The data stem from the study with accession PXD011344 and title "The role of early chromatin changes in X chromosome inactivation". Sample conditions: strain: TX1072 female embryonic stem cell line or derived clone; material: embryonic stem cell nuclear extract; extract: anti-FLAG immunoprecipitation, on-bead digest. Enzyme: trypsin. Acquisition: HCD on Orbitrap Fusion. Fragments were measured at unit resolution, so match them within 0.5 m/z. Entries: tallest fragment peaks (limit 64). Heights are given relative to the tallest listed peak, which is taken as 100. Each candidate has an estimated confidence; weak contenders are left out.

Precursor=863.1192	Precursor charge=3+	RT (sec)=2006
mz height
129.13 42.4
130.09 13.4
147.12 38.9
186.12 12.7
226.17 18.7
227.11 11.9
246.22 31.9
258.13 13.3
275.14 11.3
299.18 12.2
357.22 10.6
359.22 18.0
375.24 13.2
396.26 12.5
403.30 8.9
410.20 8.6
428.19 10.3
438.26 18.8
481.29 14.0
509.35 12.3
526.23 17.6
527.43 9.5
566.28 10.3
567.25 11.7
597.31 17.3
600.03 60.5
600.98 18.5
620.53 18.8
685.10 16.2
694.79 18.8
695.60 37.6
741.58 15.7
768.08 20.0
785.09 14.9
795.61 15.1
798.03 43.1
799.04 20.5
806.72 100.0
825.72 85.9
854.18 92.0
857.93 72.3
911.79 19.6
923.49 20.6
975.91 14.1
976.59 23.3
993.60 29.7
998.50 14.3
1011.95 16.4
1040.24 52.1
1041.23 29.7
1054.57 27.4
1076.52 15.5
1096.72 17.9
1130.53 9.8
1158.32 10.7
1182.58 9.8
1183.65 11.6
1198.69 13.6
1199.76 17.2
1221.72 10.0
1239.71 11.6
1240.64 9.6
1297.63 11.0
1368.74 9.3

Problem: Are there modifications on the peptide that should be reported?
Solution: No, none.

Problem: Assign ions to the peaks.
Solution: 806.72 y20+++, 825.72 y21+++, 1040.24 y17++, 798.03 y13++, 129.13 y1-H2O, 147.12 y1, 993.60 b9, 1054.57 y8, 923.49 y7, 911.79 y15++, 438.26 y3, 1096.72 y18++, 685.10 y11++, 975.91 y16++, 481.29 a5, 258.13 y2-NH3, 396.26 b4, 509.35 b5, 1239.71 y10, 275.14 y2, 566.28 y4, 1182.58 y9, 1240.64 y10 M+1, 1368.74 y11

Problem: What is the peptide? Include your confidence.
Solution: IGPQLKELNPEEGKMVEEKYQK
Chance of being right: 99%

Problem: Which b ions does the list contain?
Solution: b4, b5 and b9.

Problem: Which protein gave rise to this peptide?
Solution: Microtubule-actin cross-linking factor 1, isoforms 6/7 (Macf1, Q69ZZ9), residues 1765 to 1786.